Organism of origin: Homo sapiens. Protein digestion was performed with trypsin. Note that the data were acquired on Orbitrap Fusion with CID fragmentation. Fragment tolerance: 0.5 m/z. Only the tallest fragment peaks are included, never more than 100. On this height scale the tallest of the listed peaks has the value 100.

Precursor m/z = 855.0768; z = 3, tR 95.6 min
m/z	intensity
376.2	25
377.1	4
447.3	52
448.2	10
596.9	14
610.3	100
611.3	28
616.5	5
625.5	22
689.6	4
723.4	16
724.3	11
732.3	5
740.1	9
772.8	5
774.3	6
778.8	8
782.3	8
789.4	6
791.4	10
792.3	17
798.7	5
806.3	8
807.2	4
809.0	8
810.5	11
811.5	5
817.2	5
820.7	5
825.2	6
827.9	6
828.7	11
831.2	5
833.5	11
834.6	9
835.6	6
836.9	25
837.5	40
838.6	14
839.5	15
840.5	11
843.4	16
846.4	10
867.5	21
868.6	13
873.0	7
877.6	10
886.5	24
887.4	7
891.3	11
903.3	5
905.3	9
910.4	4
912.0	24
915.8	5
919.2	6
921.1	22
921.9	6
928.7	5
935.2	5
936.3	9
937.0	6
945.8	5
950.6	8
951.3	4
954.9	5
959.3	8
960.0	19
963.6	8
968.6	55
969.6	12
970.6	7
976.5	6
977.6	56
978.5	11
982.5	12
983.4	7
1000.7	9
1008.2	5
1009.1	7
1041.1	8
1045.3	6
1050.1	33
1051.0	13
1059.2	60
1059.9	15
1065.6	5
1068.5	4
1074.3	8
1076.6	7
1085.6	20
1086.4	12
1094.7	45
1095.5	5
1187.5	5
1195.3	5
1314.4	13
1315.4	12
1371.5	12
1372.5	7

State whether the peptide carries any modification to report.
Yes, the peptide carries oxidation on M4 and a TMT 6/10/11-plex tag on K22.

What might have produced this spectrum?
DDGM[+15.9949]EEVVGHTQGPLDGSLYAK[+229.1629], probability 0.99

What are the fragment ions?
376.2 = y1; 377.1 = y1 isotope; 447.3 = y2; 448.2 = y2 isotope; 596.9 = y9(2+); 610.3 = y3; 611.3 = y3 isotope; 625.5 = y10(2+); 723.4 = y4; 740.1 = y12(2+); 774.3 = b7-18; 791.4 = b15(2+); 792.3 = b7; 810.5 = y5; 811.5 = y5 isotope; 836.9 = y14(2+); 867.5 = y6; 868.6 = y6 isotope; 877.6 = b17(2+) or y15-18(2+); 886.5 = y15(2+); 891.3 = b8; 912.0 = b18-18(2+); 921.1 = b18(2+); 936.3 = y16(2+); 968.6 = b19-18(2+); 977.6 = b19(2+); 982.5 = y7; 983.4 = y7 isotope; 1000.7 = y17(2+); 1050.1 = b20-18(2+); 1059.2 = b20(2+); 1085.6 = b21-18(2+); 1094.7 = b21(2+); 1314.4 = b12; 1315.4 = b12 isotope; 1371.5 = b13; 1372.5 = b13 isotope